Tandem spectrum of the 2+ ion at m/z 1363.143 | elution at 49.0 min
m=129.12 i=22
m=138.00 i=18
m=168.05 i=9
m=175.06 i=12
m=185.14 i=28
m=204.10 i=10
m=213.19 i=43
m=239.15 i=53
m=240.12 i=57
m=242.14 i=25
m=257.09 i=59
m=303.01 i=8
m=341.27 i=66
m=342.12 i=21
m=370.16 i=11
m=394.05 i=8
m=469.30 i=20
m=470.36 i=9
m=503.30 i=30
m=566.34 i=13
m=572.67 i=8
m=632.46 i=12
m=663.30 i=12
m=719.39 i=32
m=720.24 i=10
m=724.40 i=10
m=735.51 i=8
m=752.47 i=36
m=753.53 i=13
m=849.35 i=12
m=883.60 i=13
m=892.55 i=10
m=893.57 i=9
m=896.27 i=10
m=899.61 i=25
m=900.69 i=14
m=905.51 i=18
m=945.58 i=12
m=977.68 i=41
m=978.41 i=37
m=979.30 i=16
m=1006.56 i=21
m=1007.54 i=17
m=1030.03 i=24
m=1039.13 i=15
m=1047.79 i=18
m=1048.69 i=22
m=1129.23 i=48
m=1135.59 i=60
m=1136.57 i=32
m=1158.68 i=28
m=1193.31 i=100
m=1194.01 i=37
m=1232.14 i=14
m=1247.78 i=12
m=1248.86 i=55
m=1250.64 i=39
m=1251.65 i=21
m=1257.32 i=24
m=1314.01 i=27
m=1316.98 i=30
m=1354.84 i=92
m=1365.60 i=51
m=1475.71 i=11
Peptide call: VLQKPSVFGSDSDDDETSVSESLQR
Confidence: confident, 99%
Other contenders: none in contention
Elemental formula: C113H181N31O47
Matched intensity: 50%
Backbone bonds with an ion: 16 of 24
Source protein: Nuclear speckle splicing regulatory protein 1 (Nsrp1, Q5NCR9)
Position in protein: 22-46
Organism: Mus musculus
Observed mass: 2724.271 Da
Labelled peaks: 175.06 y1 | 503.30 y4 | 632.46 y5 | 719.39 y6 | 905.51 y8 | 1006.56 y9 | 1135.59 y10 | 1250.64 y11 | 1365.60 y12 | 1129.23 y21(2+) | 1193.31 y22(2+) | 1257.32 y23(2+) | 213.19 b2 | 341.27 b3 | 469.30 b4 | 566.34 b5 | 752.47 b7 | 899.61 b8 | 1158.68 b11 | 1475.71 b14 | 735.51 b7-NH3 | 185.14 a2 | 724.40 a7 | 470.36 b4+i | 720.24 y6+i | 753.53 b7+i | 900.69 b8+i | 1136.57 y10+i | 1251.65 y11+i

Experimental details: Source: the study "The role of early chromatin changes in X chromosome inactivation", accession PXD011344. The biological source of the sample is Mus musculus. Sample details: strain: TX1072 female embryonic stem cell line or derived clone; material: embryonic stem cell nuclear extract; extract: anti-FLAG immunoprecipitation, on-bead digest. The proteins were cleaved with trypsin. The instrument was Orbitrap Fusion, and the fragmentation method was HCD. Fragments were measured at unit resolution, so match them within 0.5 m/z.